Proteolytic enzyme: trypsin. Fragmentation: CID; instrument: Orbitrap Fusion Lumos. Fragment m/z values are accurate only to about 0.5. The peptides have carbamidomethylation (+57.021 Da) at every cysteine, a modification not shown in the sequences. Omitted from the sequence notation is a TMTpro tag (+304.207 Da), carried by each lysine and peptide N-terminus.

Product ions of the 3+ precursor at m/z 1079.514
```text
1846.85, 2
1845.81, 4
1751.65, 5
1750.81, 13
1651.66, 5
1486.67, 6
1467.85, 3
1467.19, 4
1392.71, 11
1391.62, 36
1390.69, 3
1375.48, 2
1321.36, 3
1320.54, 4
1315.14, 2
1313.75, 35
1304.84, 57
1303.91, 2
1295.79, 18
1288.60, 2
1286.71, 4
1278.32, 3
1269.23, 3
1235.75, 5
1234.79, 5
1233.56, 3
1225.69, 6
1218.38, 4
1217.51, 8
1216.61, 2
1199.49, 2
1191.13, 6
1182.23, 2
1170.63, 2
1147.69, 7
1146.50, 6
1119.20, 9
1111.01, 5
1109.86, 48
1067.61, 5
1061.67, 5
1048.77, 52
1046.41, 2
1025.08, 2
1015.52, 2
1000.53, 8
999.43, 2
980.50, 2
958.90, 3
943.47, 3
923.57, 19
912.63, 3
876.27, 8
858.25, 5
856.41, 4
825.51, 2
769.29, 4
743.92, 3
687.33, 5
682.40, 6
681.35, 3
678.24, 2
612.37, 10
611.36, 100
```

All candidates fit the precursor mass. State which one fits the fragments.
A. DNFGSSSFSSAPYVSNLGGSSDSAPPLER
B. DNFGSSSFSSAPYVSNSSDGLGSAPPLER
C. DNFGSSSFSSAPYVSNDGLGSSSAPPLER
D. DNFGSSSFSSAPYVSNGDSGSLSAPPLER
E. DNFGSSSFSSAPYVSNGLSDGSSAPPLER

C.

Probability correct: 99%
Peak annotations: 611.36: y5, 682.40: y6, 769.29: y7, 856.41: y8, 943.47: y9, 1000.53: y10, 1170.63: y12, 1486.67: y15, 743.92: y15++, 1845.81: y18, 923.57: y18++, 958.90: y19++, 681.35: b3, 825.51: b5, 999.43: b7, 1146.50: b8, 1233.56: b9, 1320.54: b10, 1391.62: b11, 1651.66: b13, 1750.81: b14, 876.27: b14++, 1119.20: b19++, 1147.69: b20++, 1191.13: b21++, 1234.79: b22++, 1313.75: b24++, 1467.19: b27++, 1216.61: b9-NH3, 1025.08: b17-H2O++, 1109.86: b19-H2O++, 1225.69: b22-H2O++, 1304.84: b24-H2O++, 612.37: y5 iso1, 1321.36: b10 iso1, 1392.71: b11 iso1, 1751.65: b14 iso1, 1846.85: y18 iso1